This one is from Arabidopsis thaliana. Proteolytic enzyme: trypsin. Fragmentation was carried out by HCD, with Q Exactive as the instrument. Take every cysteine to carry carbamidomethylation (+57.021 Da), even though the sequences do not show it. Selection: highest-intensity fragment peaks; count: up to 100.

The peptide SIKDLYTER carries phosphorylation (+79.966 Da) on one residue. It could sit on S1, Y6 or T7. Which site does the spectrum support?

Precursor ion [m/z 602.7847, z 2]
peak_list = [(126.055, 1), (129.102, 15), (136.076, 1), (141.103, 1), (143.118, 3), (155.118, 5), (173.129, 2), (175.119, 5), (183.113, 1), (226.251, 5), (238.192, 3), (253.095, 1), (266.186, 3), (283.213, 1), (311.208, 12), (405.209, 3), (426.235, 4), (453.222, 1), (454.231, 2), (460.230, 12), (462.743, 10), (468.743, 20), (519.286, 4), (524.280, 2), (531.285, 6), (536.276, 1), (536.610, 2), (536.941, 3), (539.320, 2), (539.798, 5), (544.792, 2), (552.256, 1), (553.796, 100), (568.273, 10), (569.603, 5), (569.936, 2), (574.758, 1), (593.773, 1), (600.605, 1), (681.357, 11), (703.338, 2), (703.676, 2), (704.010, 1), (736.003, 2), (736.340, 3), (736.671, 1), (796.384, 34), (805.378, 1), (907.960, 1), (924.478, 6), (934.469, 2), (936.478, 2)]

Looking at y7++ at 462.743, y5 at 681.357 and y6 at 796.384, the match is with S1, not with Y6. Placement on S1 fits y7++ at 462.743, y5 at 681.357 and y6 at 796.384; placement on T7 does not. The modification lies on S1, hence S[Phospho]IKDLYTER.

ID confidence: 0.99
Peak labels: {"175.119": "y1", "405.209": "y3", "568.273": "y4", "681.357": "y5", "796.384": "y6", "924.478": "y7", "462.743": "y7++", "519.286": "y8++", "454.231": "y7-NH3++", "183.113": "b2-H3PO4", "311.208": "b3-H3PO4", "426.235": "b4-H3PO4", "539.320": "b5-H3PO4", "253.095": "a2", "553.796": "prec-H3PO4++", "593.773": "prec-H2O++", "136.076": "immonium Y"}